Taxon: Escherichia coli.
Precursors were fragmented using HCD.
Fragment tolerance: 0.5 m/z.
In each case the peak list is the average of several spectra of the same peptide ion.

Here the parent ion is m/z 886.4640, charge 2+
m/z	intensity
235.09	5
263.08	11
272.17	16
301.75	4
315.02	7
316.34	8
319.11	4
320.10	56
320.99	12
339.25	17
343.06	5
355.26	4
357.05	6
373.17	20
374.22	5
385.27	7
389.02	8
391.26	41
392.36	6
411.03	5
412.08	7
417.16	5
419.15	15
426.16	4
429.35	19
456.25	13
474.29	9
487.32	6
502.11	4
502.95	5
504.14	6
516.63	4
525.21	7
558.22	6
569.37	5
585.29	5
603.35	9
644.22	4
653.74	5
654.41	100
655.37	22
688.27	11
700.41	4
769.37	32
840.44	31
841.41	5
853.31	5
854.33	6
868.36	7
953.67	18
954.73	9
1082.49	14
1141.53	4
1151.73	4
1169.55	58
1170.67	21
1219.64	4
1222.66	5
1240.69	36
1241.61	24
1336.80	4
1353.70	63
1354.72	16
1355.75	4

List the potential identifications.
  FDGVLASELADPQL(+6)YK 0.99

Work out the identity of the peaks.
235.09: a2, 263.08: b2, 320.10: b3, 391.26: a4, 419.15: b4, 429.35: y3, 603.35: b6, 654.41: y5, 655.37: y5 13C, 769.37: y6, 840.44: y7, 841.41: y7 13C, 953.67: y8, 954.73: y8 13C, 1082.49: y9, 1151.73: y10-H2O, 1169.55: y10, 1170.67: y10 13C, 1222.66: y11-H2O, 1240.69: y11, 1241.61: y11 13C, 1353.70: y12, 1354.72: y12 13C